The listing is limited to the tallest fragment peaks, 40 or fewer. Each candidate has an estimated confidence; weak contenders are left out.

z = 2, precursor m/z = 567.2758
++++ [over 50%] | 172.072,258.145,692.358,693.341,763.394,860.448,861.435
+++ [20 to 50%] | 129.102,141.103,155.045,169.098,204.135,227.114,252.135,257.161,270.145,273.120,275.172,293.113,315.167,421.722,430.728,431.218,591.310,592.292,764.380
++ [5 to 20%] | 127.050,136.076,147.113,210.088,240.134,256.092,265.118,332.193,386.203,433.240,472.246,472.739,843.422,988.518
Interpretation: GN(+0.98)TPATGTTQGK - 60% / GNTPATGTTQGK picked at isotope +1 - 25% / GNTPATGTTQ(+0.98)GK - 15%
Protein: Ribosome-binding protein 1 (RRBP1, Q9P2E9)
Protein positions: 189-200
Measured neutral mass: 1132.537 Da
Interpreted peaks (first sequence): y1-H2O (129.10), y1 (147.11), b2-H2O (155.05), y2 (204.14), internal TPA-H2O (252.14), b3-H2O (256.09), internal TPA (270.15), y3-NH3 (315.17), y3 (332.19), y9-H2O++ (421.72), y9++ (430.73), y4 (433.24), y10-H2O++ (472.25), y10-NH3++ (472.74), y6 (591.31), y7 (692.36), y8 (763.39), y9-NH3 (843.42), y9 (860.45)

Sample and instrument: Sample: Homo sapiens. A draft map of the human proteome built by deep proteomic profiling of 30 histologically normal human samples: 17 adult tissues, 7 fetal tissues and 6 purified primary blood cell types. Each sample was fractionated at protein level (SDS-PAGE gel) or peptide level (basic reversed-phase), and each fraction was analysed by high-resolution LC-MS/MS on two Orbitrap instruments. The sample: clinical group: histologically normal; time: fetal; material: liver; extract: basic reversed-phase peptide fractionation; method: basic reversed-phase fractionation, LTQ Orbitrap Elite; fraction: 14. enzyme=trypsin. Fragmentation mode: HCD.